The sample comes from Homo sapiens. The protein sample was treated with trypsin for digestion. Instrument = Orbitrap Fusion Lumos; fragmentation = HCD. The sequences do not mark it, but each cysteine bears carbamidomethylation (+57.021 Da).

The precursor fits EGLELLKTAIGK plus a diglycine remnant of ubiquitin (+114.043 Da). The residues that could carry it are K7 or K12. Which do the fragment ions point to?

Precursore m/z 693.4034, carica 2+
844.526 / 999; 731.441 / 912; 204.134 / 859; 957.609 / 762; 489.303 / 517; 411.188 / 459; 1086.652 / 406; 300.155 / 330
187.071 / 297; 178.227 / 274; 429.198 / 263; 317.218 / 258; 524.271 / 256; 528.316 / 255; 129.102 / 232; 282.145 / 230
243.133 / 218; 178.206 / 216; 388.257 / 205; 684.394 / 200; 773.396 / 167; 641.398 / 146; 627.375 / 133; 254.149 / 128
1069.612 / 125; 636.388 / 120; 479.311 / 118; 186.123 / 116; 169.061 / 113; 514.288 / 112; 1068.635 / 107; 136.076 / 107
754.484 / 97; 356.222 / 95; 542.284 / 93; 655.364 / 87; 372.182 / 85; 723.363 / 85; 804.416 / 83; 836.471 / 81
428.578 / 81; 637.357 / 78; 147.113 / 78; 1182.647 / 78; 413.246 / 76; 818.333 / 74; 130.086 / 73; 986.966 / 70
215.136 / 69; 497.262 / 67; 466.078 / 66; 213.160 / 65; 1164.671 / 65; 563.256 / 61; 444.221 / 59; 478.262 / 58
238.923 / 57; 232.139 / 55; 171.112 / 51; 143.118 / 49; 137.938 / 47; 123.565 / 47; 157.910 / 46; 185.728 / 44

K7 is the site: EGLELLK(+114.04)TAIGK. On the basis of y2 at 204.134, y3 at 317.218 and y5 at 489.303, the site that fits is K7, not K12.

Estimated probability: 99%
Annotation: 844.526 = y7 | 731.441 = y6 | 204.134 = y2 | 957.609 = y8 | 489.303 = y5 | 411.188 = b4-H2O | 1086.652 = y9 | 300.155 = b3 | 187.071 = b2 | 429.198 = b4 | 317.218 = y3 | 524.271 = b5-H2O | 528.316 = internal LK(+114.04)TA | 129.102 = y1-H2O | 282.145 = b3-H2O | 243.133 = internal LE | 388.257 = y4 | 684.394 = prec-H2O²⁺ | 627.375 = a6 | 479.311 = y8²⁺ | 186.123 = y2-H2O | 169.061 = b2-H2O | 514.288 = a5 | 1068.635 = y9-H2O | 542.284 = b5 | 655.364 = b6 | 637.357 = b6-H2O | 147.113 = y1 | 130.086 = y1-NH3 | 1164.671 = b10-H2O | 171.112 = internal GL | 143.118 = internal GL-CO